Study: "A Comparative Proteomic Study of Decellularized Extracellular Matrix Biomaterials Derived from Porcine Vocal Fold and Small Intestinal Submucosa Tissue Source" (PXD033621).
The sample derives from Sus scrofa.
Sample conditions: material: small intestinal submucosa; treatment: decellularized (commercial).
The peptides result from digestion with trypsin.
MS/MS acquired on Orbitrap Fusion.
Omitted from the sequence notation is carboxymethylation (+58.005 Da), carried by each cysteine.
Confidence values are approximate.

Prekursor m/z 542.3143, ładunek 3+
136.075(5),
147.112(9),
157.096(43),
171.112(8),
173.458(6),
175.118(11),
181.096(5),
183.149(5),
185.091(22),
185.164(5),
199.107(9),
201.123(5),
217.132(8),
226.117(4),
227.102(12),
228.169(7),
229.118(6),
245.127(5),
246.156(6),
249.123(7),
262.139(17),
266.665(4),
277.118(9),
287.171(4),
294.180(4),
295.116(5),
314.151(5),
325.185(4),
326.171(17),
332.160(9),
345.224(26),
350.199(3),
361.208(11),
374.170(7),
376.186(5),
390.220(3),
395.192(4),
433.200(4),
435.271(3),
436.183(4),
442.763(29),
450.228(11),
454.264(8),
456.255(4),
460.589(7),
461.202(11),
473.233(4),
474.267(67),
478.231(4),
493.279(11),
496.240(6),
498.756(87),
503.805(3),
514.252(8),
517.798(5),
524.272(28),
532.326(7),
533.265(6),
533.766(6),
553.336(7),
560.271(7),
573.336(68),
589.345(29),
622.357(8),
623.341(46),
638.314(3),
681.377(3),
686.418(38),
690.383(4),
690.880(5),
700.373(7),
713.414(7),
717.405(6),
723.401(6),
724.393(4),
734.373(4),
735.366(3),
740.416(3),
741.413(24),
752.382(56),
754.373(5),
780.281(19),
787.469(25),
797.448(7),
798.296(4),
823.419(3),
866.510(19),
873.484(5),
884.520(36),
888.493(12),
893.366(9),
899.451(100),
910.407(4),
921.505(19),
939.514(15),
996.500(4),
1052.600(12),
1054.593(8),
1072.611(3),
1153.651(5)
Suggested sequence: KVPQ(+0.98)VSTPTLVEVAR (95%)
Share of listed intensity explained: 46%
Bond coverage: 11 of 14
Measured neutral mass: 1623.921 Da
Residues the ladder does not order: K1-V2, P3-Q4, S6-T7
Ion assignments:
- internal-VA, 171.11
- y1, 175.12
- internal-TP-H2O, 181.10
- internal-TP, 199.11
- internal-Q(+0.98)V-CO, 201.12
- internal-PQ(+0.98), 227.10
- b2, 228.17
- internal-Q(+0.98)V, 229.12
- y2, 246.16
- y5++, 287.17
- internal-VPQ(+0.98), 326.17
- y3, 345.22
- y8++, 442.76
- b4, 454.26
- y4-H2O, 456.26
- y4, 474.27
- internal-PQ(+0.98)VST, 514.25
- b10-H2O++, 517.80
- b5, 553.34
- y5, 573.34
- b6-H2O, 622.36
- b6-NH3, 623.34
- y6, 686.42
- b13++, 690.38
- y13-NH3++, 690.88
- a7, 713.41
- b14-NH3++, 717.41
- b7-H2O, 723.40
- b7-NH3, 724.39
- b7, 741.41
- y7, 787.47
- y8-H2O, 866.51
- y8, 884.52
- b9-H2O, 921.51
- b9, 939.51
- b10, 1052.60
- y10-H2O, 1054.59
- y10, 1072.61
- y11-H2O, 1153.65